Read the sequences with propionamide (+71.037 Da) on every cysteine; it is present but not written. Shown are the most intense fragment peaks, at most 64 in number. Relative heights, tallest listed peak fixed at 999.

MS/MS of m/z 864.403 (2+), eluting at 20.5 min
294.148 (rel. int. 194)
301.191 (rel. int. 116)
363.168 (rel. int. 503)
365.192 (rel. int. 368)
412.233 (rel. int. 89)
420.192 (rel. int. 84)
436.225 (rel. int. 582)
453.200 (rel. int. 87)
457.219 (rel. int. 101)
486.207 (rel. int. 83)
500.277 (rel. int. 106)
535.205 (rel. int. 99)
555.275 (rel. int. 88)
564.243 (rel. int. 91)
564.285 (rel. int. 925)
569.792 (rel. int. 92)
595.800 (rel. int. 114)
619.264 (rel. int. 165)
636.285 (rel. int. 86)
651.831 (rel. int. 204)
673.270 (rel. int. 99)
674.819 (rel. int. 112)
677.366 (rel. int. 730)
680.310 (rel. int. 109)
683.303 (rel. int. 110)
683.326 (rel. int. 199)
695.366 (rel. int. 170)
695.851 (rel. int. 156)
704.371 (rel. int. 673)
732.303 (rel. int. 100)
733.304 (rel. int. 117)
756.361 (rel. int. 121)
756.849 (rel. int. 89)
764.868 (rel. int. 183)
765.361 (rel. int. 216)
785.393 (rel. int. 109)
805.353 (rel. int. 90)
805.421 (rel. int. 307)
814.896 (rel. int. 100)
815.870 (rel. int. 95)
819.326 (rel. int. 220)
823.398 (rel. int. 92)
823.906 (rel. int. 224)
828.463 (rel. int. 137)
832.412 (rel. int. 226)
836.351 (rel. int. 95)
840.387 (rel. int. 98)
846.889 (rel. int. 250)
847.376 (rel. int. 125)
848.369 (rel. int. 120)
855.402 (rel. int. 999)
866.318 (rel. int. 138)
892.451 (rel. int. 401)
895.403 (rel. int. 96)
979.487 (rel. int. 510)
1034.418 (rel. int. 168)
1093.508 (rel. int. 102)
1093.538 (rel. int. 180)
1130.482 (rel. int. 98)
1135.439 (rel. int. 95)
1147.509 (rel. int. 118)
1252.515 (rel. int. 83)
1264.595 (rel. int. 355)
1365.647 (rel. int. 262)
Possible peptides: {"QAYTGNNSSQIQAAM(ox)K": "near certain"}
Theoretical neutral mass: 1726.7944 Da
Precursor neutral mass: 1726.791 Da
Residues the ladder does not order: Q1-A2, G5-N6, M15-K16
Fragment assignments: 294.148: y2, 363.168: b3, 365.192: y3, 436.225: y4, 564.285: y5, 674.819: y13-NH3++, 677.366: y6, 683.326: y13++, 732.303: b7-NH3, 764.868: y14++, 805.421: y7, 819.326: b8-NH3, 828.463: y8-CH4SO, 832.412: precursor-CH4SO++, 836.351: b8, 855.402: precursor-H2O++, 892.451: y8, 979.487: y9, 1034.418: b10-NH3, 1093.538: y10, 1147.509: b11-NH3, 1264.595: y12, 1365.647: y13

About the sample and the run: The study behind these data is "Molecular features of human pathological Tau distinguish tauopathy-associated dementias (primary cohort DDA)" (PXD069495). Origin (species): Homo sapiens. Conditions of this sample: material: cerebral cortex; clinical group: Alzheimer disease; extract: sarkosyl-insoluble fraction. The proteins underwent trypsin digestion. Acquisition instrument: timsTOF Pro.